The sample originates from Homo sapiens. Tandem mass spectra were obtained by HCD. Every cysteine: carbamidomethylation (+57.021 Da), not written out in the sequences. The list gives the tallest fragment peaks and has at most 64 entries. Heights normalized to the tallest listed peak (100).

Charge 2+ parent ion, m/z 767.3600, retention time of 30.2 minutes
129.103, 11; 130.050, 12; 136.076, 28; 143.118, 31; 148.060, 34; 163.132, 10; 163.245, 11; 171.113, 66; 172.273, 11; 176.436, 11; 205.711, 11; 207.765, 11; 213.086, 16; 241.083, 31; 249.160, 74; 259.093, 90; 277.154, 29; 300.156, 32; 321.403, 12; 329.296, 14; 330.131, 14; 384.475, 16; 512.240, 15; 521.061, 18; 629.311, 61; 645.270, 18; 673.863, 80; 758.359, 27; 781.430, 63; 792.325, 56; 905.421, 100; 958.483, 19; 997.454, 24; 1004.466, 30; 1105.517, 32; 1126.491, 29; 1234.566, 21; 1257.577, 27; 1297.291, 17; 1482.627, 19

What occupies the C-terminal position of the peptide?
Glutamate (E)

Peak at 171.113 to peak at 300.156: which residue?
A difference of 129.043 is observed; it matches glutamate (E), residue mass 129.043.

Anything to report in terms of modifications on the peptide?
No.

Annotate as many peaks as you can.
  148.060 y1
  792.325 y6
  905.421 y7
  1004.466 y8
  1105.517 y9
  1234.566 y10
  171.113 b2
  300.156 b3
  629.311 b6
  130.050 y1-H2O
  259.093 y2-H2O
  512.240 b5-H2O
  143.118 a2
  758.359 precursor-H2O++
  330.131 internal AEE

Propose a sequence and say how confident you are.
{"VAEETVIKEEEEE": "99%"}

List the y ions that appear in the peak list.
y1, y6, y7, y8, y9 and y10.

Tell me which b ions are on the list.
b2, b3 and b6.